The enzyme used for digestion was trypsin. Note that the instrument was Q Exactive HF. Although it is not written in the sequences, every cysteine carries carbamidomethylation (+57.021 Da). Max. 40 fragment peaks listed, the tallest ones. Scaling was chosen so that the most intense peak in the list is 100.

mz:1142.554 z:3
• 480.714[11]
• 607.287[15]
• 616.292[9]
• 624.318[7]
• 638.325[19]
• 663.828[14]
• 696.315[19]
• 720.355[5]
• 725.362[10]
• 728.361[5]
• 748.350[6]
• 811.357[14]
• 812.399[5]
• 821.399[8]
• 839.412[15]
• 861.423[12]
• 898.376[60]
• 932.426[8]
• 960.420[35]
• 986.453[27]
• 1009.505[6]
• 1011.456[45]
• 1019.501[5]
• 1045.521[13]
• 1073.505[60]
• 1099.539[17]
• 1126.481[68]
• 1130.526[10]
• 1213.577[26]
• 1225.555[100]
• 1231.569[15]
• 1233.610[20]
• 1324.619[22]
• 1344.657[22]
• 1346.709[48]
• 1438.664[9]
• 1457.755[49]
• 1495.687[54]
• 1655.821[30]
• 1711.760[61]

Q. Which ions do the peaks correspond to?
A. {"b(8)^2+": 480.714, "b(11)-H2O^2+": 607.287, "b(11)^2+": 616.292, "b(12)-H2O^2+": 663.828, "y(5)": 696.315, "y(13)^2+": 748.350, "y(7)": 898.376, "a(8)": 932.426, "b(8)": 960.420, "b(9)-CH4SO": 1009.505, "y(8)": 1011.456, "b(9)": 1073.505, "y(9)": 1126.481, "b(10)": 1130.526, "y(10)": 1225.555, "b(11)": 1231.569, "y(23)^2+": 1233.610, "y(11)": 1324.619, "b(12)": 1344.657, "y(12)": 1438.664, "b(13)": 1457.755, "y(13)": 1495.687, "y(15)": 1711.760}

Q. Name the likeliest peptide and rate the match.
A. REEGQM[Oxidation]NVIGTLLGTVSEGNVVDISDCFVDR (very high, 99%)

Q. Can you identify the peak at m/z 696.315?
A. m/z 696.315 represents y(5), namely the last 5 residues (CFVDR), charge 1+.

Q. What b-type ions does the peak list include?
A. b8, b9, b10, b11, b12 and b13.